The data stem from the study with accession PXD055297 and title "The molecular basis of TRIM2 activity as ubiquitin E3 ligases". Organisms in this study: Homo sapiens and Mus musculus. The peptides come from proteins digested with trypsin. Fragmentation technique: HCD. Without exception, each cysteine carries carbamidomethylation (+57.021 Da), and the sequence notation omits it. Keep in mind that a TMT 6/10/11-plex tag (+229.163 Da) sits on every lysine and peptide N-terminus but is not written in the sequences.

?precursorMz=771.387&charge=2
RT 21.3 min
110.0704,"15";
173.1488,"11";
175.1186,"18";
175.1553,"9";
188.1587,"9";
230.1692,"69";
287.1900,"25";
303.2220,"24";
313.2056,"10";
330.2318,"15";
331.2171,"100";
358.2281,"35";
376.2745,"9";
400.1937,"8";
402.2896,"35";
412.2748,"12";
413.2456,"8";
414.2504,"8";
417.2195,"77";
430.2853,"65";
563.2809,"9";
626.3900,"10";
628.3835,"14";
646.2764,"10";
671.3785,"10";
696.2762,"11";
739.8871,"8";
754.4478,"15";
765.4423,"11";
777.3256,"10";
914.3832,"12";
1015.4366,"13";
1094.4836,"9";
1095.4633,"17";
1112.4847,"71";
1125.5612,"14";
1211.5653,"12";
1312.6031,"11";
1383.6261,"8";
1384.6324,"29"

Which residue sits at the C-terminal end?
Arginine, R.

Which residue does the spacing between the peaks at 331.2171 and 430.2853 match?
They sit 99.0682 apart, and that matches valine (V) (residue mass 99.0684).

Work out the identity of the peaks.
110.0704: immonium H; 175.1186: y1; 230.1692: cleaved tag; 303.2220: a1; 331.2171: b1; 400.1937: y3-17; 402.2896: a2; 412.2748: b2-18; 417.2195: y3; 430.2853: b2; 563.2809: b8^2; 628.3835: b4; 696.2762: internal PTHMND; 765.4423: b5; 777.3256: y6; 914.3832: y7; 1015.4366: y8; 1094.4836: y9-18; 1095.4633: y9-17; 1112.4847: y9; 1125.5612: b8; 1211.5653: y10

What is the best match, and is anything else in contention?
TVPTHMNDQNR - very strong, 99%

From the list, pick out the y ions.
y1, y3, y6, y7, y8, y9 and y10.